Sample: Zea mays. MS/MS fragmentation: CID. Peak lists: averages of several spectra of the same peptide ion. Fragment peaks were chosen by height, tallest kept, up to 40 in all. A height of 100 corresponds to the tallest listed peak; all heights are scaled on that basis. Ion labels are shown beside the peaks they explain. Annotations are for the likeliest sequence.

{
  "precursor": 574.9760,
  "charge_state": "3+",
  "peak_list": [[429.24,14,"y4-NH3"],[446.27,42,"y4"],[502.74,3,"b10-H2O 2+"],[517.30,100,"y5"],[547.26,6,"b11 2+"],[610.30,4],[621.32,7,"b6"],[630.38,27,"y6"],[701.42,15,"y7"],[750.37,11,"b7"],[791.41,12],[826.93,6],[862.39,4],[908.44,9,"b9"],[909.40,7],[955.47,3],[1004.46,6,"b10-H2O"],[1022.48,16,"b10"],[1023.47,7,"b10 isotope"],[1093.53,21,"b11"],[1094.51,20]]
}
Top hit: AADLIHEASNAIALGTR - 90%
Mods: none
Molecular formula: C73H123N23O25
Calculated monoisotopic mass: 1721.9060 Da